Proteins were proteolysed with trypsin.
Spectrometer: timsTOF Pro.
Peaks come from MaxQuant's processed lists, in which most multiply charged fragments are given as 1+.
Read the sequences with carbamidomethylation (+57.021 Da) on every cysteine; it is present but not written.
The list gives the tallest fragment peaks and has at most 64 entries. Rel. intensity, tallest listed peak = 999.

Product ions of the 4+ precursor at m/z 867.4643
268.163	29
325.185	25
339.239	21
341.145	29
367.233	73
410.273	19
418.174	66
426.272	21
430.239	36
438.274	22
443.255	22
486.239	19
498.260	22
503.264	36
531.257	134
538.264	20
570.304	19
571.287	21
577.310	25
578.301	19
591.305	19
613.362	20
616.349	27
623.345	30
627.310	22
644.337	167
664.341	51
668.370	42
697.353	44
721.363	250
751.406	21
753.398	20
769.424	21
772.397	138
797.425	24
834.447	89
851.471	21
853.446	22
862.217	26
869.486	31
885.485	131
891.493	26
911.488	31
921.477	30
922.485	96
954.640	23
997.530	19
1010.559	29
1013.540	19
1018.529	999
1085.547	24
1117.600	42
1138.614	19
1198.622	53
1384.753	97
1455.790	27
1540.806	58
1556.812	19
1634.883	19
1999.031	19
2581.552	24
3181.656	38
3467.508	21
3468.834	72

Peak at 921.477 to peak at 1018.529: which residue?
They sit 97.052 apart, and that matches proline (P) (residue mass 97.053).

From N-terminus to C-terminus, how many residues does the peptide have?
The peptide has 33 residues.

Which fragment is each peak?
{"y4": 430.239, "y5 +F": 577.310, "y6 +S": 664.341, "y7 +G": 721.363, "y8 +L": 834.447, "y9 +S": 921.477, "y10 +P": 1018.529, "y11 +V": 1117.600, "y14 +PGL": 1384.753, "y15 +A": 1455.790, "b4": 418.174, "b5 +L": 531.257, "b6 +L": 644.337, "b7 +Q": 772.397, "b8 +I": 885.485, "b9 +Q": 1013.540, "b11 +QG": 1198.622, "b14 +LQT": 1540.806, "b6-NH3": 627.310, "a5": 503.264, "a6": 616.349, "internal-PGL": 268.163, "internal-PGLV": 367.233, "internal-QALL": 426.272}

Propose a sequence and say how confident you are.
1. AM(ox)QALLQIQQGLQTLQTEAPGLVPSLGSFGTPR (prob. 0.99)

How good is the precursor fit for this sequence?
The theoretical value, m/z 867.4645, yields a relative error of -0.3 ppm.